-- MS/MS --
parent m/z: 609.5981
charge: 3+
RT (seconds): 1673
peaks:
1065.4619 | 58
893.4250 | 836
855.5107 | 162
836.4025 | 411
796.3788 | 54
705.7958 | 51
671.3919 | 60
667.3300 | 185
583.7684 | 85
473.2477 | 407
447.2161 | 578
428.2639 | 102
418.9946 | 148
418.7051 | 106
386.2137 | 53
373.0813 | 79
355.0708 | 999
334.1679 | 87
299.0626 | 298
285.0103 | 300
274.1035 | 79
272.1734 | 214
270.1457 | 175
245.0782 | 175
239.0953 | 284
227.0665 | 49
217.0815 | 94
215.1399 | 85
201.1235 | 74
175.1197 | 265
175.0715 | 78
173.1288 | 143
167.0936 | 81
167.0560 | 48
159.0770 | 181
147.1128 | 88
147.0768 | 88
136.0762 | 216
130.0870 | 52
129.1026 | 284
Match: SSLEDETGDPEH[+57.0215]SNPR
Reliability: good, 90%
Mods: carbamidomethylation on H12; Formula: C72H111N23O33; Mass error: +0.6 ppm; Bond coverage: 11 of 15; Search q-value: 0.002; Measured neutral mass: 1825.772 Da; Residues whose order the peaks leave open: L3-E4, D5-E6, G8-D9
Peak identities:
893.43	y7
447.22	y7²⁺
473.25	y4
175.12	y1
272.17	y2
667.33	y5
159.08	int(TG)
245.08	int(ED)
270.15	b3-H2O
173.13	int(SL-CO)
217.08	int(ED-CO)
147.08	a2
334.17	y5²⁺
583.77	y10²⁺
274.10	int(TGD)
175.07	b2
201.12	int(SL)
1065.46	y9
796.38	y6
386.21	y3
705.80	y12²⁺
227.07	int(ED-H2O)

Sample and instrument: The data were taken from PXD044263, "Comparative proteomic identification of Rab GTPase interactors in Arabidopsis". The sample material stems from Arabidopsis thaliana. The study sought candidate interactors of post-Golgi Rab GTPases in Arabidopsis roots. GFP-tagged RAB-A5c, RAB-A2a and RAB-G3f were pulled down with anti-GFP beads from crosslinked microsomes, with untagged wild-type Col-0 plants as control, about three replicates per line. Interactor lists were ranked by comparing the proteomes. Sample conditions: strain: Col-0; material: roots; treatment: naphthyl acetic acid; dose: 5 µM; time: 3 days after treatment (17 days growth); medium: 0.3x Murashige and Skoog, 1% sucrose, liquid; extract: anti-GFP co-immunoprecipitation of crosslinked microsomes. Proteolysis was carried out with trypsin. Instrument = Q Exactive.